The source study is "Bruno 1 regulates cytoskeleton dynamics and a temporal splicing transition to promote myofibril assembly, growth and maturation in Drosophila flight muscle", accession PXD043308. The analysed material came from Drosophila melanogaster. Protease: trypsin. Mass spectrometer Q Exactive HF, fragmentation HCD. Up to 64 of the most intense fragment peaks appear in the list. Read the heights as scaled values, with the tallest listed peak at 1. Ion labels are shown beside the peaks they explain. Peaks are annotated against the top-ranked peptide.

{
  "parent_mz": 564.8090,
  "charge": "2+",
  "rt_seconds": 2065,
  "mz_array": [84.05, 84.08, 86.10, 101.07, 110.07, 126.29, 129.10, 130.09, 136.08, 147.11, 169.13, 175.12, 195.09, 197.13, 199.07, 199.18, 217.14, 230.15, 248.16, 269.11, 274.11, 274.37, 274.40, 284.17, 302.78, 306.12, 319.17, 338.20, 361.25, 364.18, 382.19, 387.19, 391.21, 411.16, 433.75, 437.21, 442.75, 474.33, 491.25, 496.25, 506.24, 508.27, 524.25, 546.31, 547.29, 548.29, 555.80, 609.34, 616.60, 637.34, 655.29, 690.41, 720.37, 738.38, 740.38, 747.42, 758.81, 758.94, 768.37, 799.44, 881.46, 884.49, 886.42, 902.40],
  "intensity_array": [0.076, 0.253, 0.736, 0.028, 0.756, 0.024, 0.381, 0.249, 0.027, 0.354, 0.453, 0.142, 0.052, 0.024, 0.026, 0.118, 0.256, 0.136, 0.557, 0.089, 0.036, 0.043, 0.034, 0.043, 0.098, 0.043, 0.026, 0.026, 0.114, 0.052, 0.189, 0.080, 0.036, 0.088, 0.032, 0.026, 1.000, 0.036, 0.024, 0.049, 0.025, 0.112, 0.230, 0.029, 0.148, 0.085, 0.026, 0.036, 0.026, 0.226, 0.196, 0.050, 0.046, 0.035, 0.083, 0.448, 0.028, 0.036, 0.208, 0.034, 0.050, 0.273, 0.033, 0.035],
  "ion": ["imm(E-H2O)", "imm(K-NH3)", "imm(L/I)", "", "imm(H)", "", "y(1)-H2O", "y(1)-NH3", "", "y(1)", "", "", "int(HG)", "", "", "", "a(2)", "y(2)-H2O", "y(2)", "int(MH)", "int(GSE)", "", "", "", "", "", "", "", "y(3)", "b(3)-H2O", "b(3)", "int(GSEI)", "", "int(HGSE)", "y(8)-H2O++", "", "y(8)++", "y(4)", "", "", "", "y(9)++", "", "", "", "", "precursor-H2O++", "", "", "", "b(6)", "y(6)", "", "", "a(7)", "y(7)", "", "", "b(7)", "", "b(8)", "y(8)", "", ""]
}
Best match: LMHGSEIITK - near certain
Modifications: none | Backbone bonds with an ion: 8 of 9 | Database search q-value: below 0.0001 | Source protein: Large ribosomal subunit protein mL45 (mRpL45, Q9VCX3) | Position in protein: 262-271 | Organism: Drosophila melanogaster | Neutral mass: 1127.603 Da | Residues the ladder does not order: S5-E6